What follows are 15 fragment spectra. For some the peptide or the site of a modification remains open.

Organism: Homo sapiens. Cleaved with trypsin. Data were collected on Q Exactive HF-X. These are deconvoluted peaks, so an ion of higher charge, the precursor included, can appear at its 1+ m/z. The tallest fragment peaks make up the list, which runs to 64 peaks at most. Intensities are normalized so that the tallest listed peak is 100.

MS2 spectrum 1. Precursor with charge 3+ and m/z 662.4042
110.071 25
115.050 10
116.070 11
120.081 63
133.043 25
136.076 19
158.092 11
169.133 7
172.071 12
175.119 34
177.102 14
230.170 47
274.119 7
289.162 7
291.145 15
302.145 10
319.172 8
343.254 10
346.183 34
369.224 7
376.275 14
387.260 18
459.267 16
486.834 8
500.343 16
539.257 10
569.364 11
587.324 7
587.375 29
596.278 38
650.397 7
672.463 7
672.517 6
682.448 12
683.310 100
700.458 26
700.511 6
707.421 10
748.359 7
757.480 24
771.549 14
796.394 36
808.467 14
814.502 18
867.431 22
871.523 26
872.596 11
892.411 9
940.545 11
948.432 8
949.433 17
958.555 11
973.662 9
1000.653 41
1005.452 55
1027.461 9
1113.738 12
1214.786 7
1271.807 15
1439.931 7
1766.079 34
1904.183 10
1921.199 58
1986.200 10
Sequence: [+229.1629]-K[+229.1629]LATQLTGPVM[+15.9949]PVR (0.40) / [+229.1629]-K[+229.1629]LATQLTGPVMP[+15.9949]VR (0.35) / [+229.1629]-K[+229.1629]LATQLTGP[+15.9949]VMPVR (0.10) / none of these (0.15)
What each peak is, assuming the first: 230.17 tag ion | 1000.65 b5 | 175.12 y1 | 1271.81 b8 | 808.47 y8-CH4SO | 771.55 b3 | 1113.74 b6 | 158.09 y1-NH3 | 872.60 b4 | 707.42 y7-CH4SO | 1214.79 b7 | 650.40 y6-CH4SO | 672.52 a2 | 700.51 b2

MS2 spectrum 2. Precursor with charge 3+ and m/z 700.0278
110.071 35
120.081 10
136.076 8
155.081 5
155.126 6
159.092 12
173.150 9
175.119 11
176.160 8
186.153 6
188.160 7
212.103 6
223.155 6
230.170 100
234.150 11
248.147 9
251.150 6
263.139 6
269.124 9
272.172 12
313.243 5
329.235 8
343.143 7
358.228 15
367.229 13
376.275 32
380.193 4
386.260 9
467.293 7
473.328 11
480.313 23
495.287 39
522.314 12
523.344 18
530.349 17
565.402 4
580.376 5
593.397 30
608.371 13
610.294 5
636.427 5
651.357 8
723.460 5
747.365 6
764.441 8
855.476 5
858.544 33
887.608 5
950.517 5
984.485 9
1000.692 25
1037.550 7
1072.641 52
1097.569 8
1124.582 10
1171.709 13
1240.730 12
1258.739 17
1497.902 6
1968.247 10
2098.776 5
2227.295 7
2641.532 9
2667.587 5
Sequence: NC[+57.0215]K[+229.1629]DNLSSWLEHLPR (0.99)
What each peak is: 230.17 tag ion | 110.07 immonium H | 159.09 immonium W | 272.17 y2 | 522.31 y4 | 175.12 y1 | 1124.58 y9 | 651.36 y5 | 764.44 y6 | 1037.55 y8 | 747.37 b4 | 950.52 y7

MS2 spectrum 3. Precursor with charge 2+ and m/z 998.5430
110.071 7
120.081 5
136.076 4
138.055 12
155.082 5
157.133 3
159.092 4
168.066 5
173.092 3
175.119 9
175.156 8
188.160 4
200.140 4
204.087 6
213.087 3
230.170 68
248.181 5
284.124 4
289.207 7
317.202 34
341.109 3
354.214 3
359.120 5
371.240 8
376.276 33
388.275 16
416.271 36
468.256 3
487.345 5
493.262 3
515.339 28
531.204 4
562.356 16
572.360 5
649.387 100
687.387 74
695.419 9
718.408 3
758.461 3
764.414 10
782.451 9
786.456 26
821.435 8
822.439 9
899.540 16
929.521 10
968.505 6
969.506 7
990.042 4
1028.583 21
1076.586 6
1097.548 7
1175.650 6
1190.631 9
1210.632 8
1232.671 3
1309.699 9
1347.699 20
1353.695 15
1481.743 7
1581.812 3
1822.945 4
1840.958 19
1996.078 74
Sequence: [+229.1629]-SVVGDVLEFGN[+0.9840]SWK[+229.1629] (0.99)
What each peak is: 649.39 y3 | 1996.08 precursor | 687.39 b5 | 230.17 tag ion | 416.27 b2 | 317.20 b1 | 376.28 y1 | 515.34 b3 | 786.46 b6 | 1028.58 b8 | 1347.70 b11 | 388.28 a2 | 899.54 b7 | 562.36 y2 | 764.41 y4 | 1309.70 y9 | 821.44 y5 | 1210.63 y8 | 1097.55 y7 | 969.51 y6 13C | 1481.74 y11 | 289.21 a1 | 1175.65 b9 | 968.51 y6 | 572.36 b4 | 487.35 a3 | 120.08 immonium F | 159.09 immonium W | 1232.67 b10 | 758.46 a6

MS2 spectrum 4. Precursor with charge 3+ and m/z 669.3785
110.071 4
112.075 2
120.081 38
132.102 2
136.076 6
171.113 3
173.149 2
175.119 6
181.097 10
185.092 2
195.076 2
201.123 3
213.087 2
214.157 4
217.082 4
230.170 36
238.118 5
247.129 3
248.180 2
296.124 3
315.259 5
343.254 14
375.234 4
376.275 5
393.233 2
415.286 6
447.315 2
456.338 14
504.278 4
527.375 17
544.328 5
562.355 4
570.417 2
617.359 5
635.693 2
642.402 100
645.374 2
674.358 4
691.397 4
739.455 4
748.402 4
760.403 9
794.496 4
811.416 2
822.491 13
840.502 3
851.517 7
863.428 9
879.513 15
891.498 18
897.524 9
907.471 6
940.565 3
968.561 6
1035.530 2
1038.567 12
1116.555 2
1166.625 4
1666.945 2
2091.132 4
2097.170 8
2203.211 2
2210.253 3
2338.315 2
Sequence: [+229.1629]-LLADPTGAFGK[+229.1629]ETDL (0.99)
What each peak is: 642.40 b4 | 120.08 immonium F | 230.17 tag ion | 891.50 y6 | 527.38 b3 | 879.51 b7-H2O | 343.25 b1 | 456.34 b2 | 822.49 b6-H2O | 1038.57 y7 | 897.52 b7 | 415.29 internal GK[+229.1629] | 968.56 b8 | 544.33 internal GK[+229.1629]E | 315.26 a1 | 691.40 internal FGK[+229.1629]E | 1166.63 y9 | 739.46 b5 | 217.08 internal TD | 562.36 internal FGK[+229.1629] | 674.36 y11-NH3++ | 940.57 a8 | 247.13 y2 | 840.50 b6 | 132.10 y1 | 645.37 internal GK[+229.1629]ET | 185.09 internal DP-CO | 213.09 internal DP

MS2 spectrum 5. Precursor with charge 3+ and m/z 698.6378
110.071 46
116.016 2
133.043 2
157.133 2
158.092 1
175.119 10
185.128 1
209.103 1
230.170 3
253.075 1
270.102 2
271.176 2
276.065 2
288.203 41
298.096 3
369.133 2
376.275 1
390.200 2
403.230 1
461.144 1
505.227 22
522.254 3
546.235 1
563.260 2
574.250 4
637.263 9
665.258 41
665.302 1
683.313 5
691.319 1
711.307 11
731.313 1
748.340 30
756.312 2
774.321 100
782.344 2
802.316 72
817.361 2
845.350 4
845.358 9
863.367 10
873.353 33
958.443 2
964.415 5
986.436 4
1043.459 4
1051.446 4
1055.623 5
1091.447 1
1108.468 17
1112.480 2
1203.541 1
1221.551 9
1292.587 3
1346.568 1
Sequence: [+229.1629]-C[+57.0215]DC[+57.0215]HALGSTN[+0.9840]GQC[+57.0215]DIR (0.99)
What each peak is: 774.32 a4 | 802.32 b4 | 110.07 immonium H | 288.20 y2 | 665.26 b3 | 873.35 b5 | 748.34 y6 | 505.23 b2 | 1108.47 y10 | 175.12 y1 | 863.37 y7 | 1221.55 y11 | 845.36 y7-H2O | 637.26 a3 | 964.42 y8 | 986.44 b6 | 1051.45 y9 | 1043.46 b7 | 1292.59 y12 | 230.17 tag ion | 298.10 internal C[+57.0215]H | 1112.48 b8-H2O | 369.13 internal C[+57.0215]HA | 958.44 a6 | 271.18 y2-NH3 | 270.10 internal C[+57.0215]H-CO | 390.20 b1 | 157.13 internal AL-CO | 133.04 immonium C(cam) | 563.26 y4 | 276.07 internal DC[+57.0215] | 403.23 y3 | 158.09 y1-NH3 | 1091.45 y10-NH3 | 546.24 y4-NH3 | 691.32 y5 | 1346.57 b10 | 185.13 internal AL | 209.10 internal HA | 461.14 internal N[+0.9840]GQC[+57.0215] | 1203.54 y11-H2O | 731.31 y6-NH3

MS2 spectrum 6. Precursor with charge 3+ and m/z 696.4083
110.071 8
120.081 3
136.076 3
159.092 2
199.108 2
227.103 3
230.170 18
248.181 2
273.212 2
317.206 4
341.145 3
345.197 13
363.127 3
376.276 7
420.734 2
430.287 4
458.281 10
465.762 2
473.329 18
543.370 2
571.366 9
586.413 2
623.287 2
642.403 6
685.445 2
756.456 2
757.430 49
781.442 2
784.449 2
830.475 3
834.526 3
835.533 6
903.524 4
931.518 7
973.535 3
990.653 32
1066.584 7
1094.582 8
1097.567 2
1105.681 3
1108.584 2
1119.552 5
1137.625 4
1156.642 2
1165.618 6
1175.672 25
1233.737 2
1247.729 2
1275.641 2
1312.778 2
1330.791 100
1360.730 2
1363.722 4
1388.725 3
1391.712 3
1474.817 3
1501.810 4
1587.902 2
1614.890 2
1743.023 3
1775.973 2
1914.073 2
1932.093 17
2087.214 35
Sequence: [+229.1629]-DLLADPQDVGLLLPK[+229.1629] with a sodium ion in place of a proton (+21.982 Da); the site is not settled (0.90)
What each peak is: 1330.79 y10 | 757.43 b5 | 2087.21 precursor | 230.17 tag ion | 473.33 y2 | 345.20 b1 | 458.28 b2 | 571.37 b3 | 376.28 y1 | 642.40 b4 | 1119.55 b8 | 317.21 a1 | 1501.81 b12 | 430.29 a2 | 1388.73 b11 | 1743.02 y14 | 1105.68 y8 | 341.15 internal DPQ | 363.13 internal PQD[+21.9819] | 586.41 y3 | 543.37 a3 | 1312.78 y10-H2O | 1360.73 a11 | 1233.74 y9 | 1614.89 b13 | 1275.64 b10

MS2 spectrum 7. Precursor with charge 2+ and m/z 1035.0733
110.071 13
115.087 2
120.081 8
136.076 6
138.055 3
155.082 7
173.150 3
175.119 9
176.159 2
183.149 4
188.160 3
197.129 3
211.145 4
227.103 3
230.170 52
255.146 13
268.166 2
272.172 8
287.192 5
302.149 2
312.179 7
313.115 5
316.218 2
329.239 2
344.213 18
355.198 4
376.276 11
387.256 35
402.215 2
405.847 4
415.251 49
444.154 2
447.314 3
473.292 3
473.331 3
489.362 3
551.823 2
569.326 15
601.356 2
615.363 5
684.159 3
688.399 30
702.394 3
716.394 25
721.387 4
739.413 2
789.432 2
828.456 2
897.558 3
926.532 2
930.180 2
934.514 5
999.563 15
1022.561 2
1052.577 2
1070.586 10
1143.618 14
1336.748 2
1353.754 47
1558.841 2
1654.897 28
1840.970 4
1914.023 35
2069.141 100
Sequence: [+229.1629]-GGAPGFPLGSPLSSPVFPR (0.99)
What each peak is: 2069.14 precursor | 230.17 tag ion | 415.25 b3 | 1353.75 y13 | 387.26 a3 | 688.40 a6 | 1654.90 y16 | 716.39 b6 | 344.21 b2 | 999.56 y9 | 569.33 b5 | 1143.62 y11 | 255.15 y2-NH3 | 1070.59 b10 | 175.12 y1 | 272.17 y2 | 120.08 immonium F | 155.08 internal PG | 287.19 b1 | 615.36 y5 | 183.15 internal PL-CO | 211.15 internal PL | 355.20 internal PLGS | 197.13 internal PV | 702.39 y6 | 316.22 a2 | 268.17 internal PLG | 402.22 y3-NH3 | 302.15 internal PGF | 789.43 y7 | 926.53 b8 | 1052.58 b10-H2O

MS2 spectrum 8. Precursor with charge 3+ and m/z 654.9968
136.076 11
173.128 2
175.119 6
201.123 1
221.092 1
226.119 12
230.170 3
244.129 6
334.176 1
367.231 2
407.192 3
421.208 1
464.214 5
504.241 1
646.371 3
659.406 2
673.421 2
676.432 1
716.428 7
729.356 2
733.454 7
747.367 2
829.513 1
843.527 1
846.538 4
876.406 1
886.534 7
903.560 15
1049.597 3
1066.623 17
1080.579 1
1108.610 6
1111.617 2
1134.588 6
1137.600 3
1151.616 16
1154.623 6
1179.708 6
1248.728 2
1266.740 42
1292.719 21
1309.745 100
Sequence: [+229.1629]-QC[+57.0215]QTLQVSVADAEQ[+0.9840]R (0.60) / none of these (0.40)
What each peak is: 175.12 y1 | 230.17 tag ion | 729.36 b4-H2O | 747.37 b4 | 876.41 y8 | 504.24 y4

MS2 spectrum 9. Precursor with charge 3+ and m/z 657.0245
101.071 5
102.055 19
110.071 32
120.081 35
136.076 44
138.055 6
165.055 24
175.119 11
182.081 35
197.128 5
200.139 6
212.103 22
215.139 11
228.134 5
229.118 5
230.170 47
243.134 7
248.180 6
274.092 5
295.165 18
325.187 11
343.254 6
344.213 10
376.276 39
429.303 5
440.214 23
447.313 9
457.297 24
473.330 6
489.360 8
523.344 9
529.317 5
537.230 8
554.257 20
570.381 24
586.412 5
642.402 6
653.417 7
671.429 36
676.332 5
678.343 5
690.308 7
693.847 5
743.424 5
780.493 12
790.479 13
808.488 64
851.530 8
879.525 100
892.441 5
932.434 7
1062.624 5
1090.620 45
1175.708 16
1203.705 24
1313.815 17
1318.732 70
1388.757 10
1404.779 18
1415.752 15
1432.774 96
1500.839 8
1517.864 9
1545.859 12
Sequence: [+229.1629]-NIITHAPNLDNIELY (0.99)
What each peak is: 879.53 b6 | 1432.77 b11 | 1318.73 b10 | 808.49 b5 | 230.17 tag ion | 1090.62 b8 | 136.08 immonium Y | 671.43 b4 | 182.08 y1 | 110.07 immonium H | 570.38 b3 | 457.30 b2 | 1203.71 b9 | 440.21 internal PNLD | 212.10 internal PN | 554.26 internal PNLDN | 102.06 immonium E | 1404.78 a11 | 295.17 y2 | 1175.71 a9 | 1415.75 b11-NH3 | 790.48 b5-H2O | 780.49 a5 | 1545.86 b12 | 325.19 internal PNL | 215.14 internal IT | 344.21 b1 | 1517.86 a12 | 851.53 a6 | 653.42 b4-H2O | 243.13 internal IE | 200.14 internal NL-CO | 228.13 internal NL | 1062.62 a8 | 429.30 a2 | 197.13 internal IT-H2O | 229.12 internal LD

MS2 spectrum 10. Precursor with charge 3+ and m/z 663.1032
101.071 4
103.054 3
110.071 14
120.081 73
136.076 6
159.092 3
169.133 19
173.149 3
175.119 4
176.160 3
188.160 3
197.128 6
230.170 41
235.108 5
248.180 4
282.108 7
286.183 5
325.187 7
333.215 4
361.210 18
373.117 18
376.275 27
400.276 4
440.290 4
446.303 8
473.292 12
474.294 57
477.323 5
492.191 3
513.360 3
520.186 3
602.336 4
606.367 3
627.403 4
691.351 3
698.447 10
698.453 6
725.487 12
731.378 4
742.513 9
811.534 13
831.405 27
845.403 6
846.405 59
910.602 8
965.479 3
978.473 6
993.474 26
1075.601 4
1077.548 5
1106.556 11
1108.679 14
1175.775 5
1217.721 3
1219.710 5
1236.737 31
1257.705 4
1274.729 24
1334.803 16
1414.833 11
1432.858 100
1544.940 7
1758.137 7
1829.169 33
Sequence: [+229.1629]-GLLNAIVIK[+229.1629]ETK[+229.1629] selected as M+1 (0.90)
What each peak is: 230.17 tag ion | 376.28 y1 | 1175.78 y6 | 477.32 y2 | 400.28 b2 | 627.40 b4 | 606.37 y3 | 513.36 b3

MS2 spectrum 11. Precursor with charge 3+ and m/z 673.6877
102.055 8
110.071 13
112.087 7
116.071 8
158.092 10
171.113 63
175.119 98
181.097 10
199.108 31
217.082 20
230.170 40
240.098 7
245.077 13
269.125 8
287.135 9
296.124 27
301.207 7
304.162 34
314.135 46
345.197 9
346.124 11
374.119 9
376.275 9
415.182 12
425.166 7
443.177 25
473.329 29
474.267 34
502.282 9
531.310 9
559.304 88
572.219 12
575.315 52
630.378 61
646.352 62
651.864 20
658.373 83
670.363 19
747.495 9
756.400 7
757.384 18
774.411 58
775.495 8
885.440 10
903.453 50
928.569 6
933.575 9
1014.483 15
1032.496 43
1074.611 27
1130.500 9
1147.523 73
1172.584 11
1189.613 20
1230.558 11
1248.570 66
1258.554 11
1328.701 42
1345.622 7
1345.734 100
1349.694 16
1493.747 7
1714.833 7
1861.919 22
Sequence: [+229.1629]-K[+229.1629]GMWSEGN[+0.9840]GSHTIR (0.45) / none of these (0.55)
What each peak is: 175.12 y1 | 230.17 tag ion | 670.36 y6 | 1349.69 b8 | 110.07 immonium H | 158.09 y1-NH3 | 747.50 a3 | 775.50 b3 | 102.06 immonium E | 1714.83 b12-NH3 | 112.09 immonium R-NH3 | 1493.75 b10

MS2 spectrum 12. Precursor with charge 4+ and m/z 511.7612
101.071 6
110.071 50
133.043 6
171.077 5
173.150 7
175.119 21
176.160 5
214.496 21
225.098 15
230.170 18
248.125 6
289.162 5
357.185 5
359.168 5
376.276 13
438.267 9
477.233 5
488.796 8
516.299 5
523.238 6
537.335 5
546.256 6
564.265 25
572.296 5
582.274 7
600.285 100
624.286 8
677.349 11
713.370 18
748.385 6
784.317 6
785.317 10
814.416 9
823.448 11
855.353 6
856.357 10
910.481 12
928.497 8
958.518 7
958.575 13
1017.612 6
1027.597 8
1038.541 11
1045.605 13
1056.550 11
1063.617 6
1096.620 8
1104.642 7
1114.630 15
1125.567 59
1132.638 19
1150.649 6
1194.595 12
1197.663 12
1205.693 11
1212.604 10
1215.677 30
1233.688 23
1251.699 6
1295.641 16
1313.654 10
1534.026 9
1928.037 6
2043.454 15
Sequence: [+229.1629]-S[+79.9663]K[+229.1629]SSQSSTLSHSNR (0.65) / [+229.1629]-SK[+229.1629]S[+79.9663]SQSSTLSHSNR (0.25) / [+229.1629]-SK[+229.1629]SS[+79.9663]QSSTLSHSNR (0.05)
What each peak is, assuming the first: 600.29 y5 | 1125.57 b6-H2O | 110.07 immonium H | 1233.69 b8-H3PO4 | 175.12 y1 | 1132.64 b7-H3PO4 | 230.17 tag ion | 713.37 y6 | 225.10 internal SH | 1045.61 b6-H3PO4 | 958.58 b5-H3PO4 | 910.48 b4-H2O | 1038.54 b5-H2O | 823.45 b3-H2O | 1056.55 b5 | 1212.60 b7-H2O | 1313.65 b8-H2O | 814.42 y7 | 928.50 b4 | 582.27 y5-H2O | 248.13 y4-H2O++ | 101.07 immonium Q | 289.16 y2 | 572.30 b6++ | 357.19 y6++ | 359.17 y3-NH3

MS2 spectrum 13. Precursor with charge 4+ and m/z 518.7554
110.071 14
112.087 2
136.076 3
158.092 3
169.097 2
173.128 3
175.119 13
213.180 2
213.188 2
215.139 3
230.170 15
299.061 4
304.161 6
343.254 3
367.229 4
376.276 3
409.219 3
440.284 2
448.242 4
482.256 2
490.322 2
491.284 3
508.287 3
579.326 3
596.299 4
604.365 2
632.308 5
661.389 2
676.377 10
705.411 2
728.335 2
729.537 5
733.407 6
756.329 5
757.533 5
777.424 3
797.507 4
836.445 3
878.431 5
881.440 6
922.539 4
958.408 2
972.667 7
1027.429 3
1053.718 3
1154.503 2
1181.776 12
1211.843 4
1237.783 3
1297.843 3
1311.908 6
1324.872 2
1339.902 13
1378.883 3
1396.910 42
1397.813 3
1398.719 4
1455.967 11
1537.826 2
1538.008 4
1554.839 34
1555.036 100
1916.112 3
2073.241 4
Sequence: [+229.1629]-HN[+0.9840]NC[+57.0215]MASHLTPAVYAR (0.95)
What each peak is: 230.17 tag ion | 110.07 immonium H | 175.12 y1 | 676.38 y6 | 756.33 b4 | 367.23 b1 | 596.30 b3 | 409.22 y3 | 579.33 y5 | 136.08 immonium Y | 777.42 y7 | 158.09 y1-NH3 | 1027.43 b7-H2O | 508.29 y4 | 482.26 b2 | 958.41 b6 | 728.34 a4 | 112.09 immonium R-NH3

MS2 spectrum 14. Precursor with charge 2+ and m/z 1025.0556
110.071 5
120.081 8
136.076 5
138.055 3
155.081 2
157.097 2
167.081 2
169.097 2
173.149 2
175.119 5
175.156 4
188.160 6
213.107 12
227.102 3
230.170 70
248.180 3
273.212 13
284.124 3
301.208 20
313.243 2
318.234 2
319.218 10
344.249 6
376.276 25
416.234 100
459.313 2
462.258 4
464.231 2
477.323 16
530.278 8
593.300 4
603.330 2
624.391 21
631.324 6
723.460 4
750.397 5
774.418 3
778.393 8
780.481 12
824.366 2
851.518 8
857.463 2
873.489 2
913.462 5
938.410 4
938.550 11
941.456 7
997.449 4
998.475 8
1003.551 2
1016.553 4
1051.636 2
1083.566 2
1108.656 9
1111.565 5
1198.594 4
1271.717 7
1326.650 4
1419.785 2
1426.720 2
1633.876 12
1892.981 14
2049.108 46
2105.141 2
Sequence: [+229.1629]-AN[+0.9840]NTFYGLSAGVFTK[+229.1629] (0.99)
What each peak is: 416.23 b2 | 230.17 tag ion | 2049.11 precursor | 376.28 y1 | 624.39 y3 | 301.21 b1 | 477.32 y2 | 273.21 a1 | 780.48 y5 | 1633.88 y13 | 938.55 y7 | 1108.66 y9 | 120.08 immonium F | 998.48 b7 | 851.52 y6 | 778.39 b5 | 530.28 b3 | 1271.72 y10 | 941.46 b6 | 631.32 b4 | 750.40 a5 | 1111.57 b8 | 136.08 immonium Y | 913.46 a6 | 1326.65 b11 | 723.46 y4 | 1198.59 b9 | 1083.57 a8 | 1051.64 y8 | 603.33 a4 | 459.31 y2-H2O | 157.10 internal GV

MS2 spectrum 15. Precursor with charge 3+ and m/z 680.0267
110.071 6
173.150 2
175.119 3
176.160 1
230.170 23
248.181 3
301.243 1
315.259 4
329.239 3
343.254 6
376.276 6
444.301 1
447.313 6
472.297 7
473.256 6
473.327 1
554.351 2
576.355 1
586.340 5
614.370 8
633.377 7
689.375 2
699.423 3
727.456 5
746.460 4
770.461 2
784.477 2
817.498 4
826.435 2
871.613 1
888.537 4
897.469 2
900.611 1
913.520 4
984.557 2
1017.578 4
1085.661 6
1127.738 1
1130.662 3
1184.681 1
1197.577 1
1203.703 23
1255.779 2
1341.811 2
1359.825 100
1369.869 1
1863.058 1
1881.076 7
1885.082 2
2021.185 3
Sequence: [+229.1629]-AGDILAAGQDAHC[+57.0215]QLLR (0.90)
What each peak is: 230.17 tag ion | 473.26 b3 | 110.07 immonium H | 586.34 b4 | 699.42 b5 | 175.12 y1 | 689.38 y5 | 770.46 b6 | 897.47 y7 | 826.44 y6 | 1197.58 y10